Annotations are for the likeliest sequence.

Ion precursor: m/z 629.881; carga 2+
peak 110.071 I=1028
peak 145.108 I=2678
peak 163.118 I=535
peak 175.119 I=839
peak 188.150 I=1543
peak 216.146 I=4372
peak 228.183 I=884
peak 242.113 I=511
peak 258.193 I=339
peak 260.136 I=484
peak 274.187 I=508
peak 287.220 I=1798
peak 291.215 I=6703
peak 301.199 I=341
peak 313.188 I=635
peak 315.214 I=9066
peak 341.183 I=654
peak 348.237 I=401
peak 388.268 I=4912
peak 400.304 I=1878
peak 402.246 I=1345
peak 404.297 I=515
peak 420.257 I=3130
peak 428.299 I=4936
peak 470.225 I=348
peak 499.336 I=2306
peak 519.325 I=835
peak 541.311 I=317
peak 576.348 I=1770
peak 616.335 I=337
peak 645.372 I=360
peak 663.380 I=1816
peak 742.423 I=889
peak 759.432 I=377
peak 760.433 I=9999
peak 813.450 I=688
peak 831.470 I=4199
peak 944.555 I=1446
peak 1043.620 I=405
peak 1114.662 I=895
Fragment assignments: 291.215 -> y1 +K[iTRAQ4plex], 420.257 -> y2 +E, 519.325 -> y3 +V, 576.348 -> y4 +G, 663.380 -> y5 +S, 760.433 -> y6 +P, 831.470 -> y7 +A, 944.555 -> y8 +I, 1043.620 -> y9 +V, 216.146 -> b1 +[iTRAQ4plex]-A, 315.214 -> b2 +V, 428.299 -> b3 +I, 499.336 -> b4 +A, 274.187 -> y1-NH3, 402.246 -> y2-H2O, 645.372 -> y5-H2O, 742.423 -> y6-H2O, 188.150 -> a1, 287.220 -> a2, 400.304 -> a3, 242.113 -> internal PSG, 341.183 -> internal PSGV, 470.225 -> internal PSGVE, 145.108 -> tag ion
Leading candidate: [iTRAQ4plex]-AVIAPSGVEK[iTRAQ4plex]
Match confidence: high
PTMs: an iTRAQ 4-plex tag on the N-terminus and an iTRAQ 4-plex tag on K10; Calculated monoisotopic mass: 1257.7536 Da; Matched intensity: 82%; Backbone bonds with an ion: 9 of 9; Taxon: Mus musculus; Order not fixed by the main ion series: none

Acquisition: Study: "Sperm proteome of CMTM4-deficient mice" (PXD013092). Source organism: Mus musculus. Sample conditions: material: sperm; itraq mix: Cmtm4 knockout and wild type. Enzymatic digestion was performed using trypsin. Measurements were performed with Q Exactive as the instrument.